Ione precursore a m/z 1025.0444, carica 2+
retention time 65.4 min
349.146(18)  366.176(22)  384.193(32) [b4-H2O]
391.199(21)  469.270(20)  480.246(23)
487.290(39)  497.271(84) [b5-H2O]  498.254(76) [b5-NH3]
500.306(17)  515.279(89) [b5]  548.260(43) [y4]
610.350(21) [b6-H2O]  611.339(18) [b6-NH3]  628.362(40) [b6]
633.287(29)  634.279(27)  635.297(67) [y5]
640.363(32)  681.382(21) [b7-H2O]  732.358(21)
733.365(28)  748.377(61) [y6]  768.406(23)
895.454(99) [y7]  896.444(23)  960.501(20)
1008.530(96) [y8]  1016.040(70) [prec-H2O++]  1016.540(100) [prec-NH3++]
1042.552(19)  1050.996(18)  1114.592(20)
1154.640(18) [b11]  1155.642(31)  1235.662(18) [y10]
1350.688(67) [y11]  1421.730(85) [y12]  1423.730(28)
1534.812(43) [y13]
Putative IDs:
  QATTIIADNIIFLSD[Carbamidomethyl]QTK, 65%

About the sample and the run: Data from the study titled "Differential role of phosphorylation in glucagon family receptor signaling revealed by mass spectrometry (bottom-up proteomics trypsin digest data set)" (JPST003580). Organism: Homo sapiens. Sample details: strain: FreeStyle 293-F; material: cells; treatment: glucagon (1-29); dose: 1 µM; time: 10 min. The enzyme used for digestion was trypsin.